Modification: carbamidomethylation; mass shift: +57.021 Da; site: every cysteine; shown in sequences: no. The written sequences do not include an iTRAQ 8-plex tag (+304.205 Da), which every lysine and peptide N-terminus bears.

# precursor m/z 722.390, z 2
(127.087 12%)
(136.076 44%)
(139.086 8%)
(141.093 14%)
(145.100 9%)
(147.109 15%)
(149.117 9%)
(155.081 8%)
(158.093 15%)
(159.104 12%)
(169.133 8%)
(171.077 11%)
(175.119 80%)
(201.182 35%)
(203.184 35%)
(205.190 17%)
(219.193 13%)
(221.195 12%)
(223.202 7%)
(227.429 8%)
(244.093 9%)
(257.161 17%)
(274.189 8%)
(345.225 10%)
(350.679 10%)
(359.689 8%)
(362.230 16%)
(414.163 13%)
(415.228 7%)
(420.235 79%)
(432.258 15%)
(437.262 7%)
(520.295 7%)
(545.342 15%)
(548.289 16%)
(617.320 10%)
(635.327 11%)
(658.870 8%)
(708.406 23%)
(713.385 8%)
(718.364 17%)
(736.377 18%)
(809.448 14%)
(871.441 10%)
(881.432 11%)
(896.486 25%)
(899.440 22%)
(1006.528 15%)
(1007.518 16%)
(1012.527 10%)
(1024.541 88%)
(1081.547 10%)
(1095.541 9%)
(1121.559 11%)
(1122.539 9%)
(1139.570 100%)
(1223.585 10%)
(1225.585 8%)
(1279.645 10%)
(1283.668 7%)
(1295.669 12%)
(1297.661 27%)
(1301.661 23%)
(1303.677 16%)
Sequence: DQSTYISAVR
How sure: almost certain
Modified residues: only the fixed ones | Theoretical neutral mass: 1442.7672 Da | Matched intensity: 53% | Backbone bonds with an ion: 9 of 9 | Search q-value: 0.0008 | Protein match: Nuclear RNA export factor 1 (NXF1, A0A452E2P3) | Observed mass: 1442.765 Da
Peak assignments:
| m/z | ion |
|---|---|
| 175.12 | y1 |
| 274.19 | y2 |
| 345.23 | y3 |
| 432.26 | y4 |
| 545.34 | y5 |
| 708.41 | y6 |
| 809.45 | y7 |
| 896.49 | y8 |
| 1024.54 | y9 |
| 420.24 | b1 |
| 548.29 | b2 |
| 635.33 | b3 |
| 736.38 | b4 |
| 899.44 | b5 |
| 1012.53 | b6 |
| 158.09 | y1-NH3 |
| 257.16 | y2-NH3 |
| 415.23 | y4-NH3 |
| 1006.53 | y9-H2O |
| 1007.52 | y9-NH3 |
| 617.32 | b3-H2O |
| 718.36 | b4-H2O |
| 881.43 | b5-H2O |
| 1081.55 | b7-H2O |
| 520.30 | a2 |
| 871.44 | a5 |
| 713.39 | p-H2O²⁺ |
| 136.08 | imm Y |

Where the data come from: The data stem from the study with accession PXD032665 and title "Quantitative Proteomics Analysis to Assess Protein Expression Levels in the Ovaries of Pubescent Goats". Sample from Capra hircus. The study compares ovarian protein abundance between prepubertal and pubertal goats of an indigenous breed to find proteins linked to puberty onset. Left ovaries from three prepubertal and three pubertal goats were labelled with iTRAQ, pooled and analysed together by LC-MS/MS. Sample conditions: strain: Anhui white goat; material: ovary; itraq mix: prepubertal and pubertal ovaries. Protease used: trypsin. Data acquired on Q Exactive HF.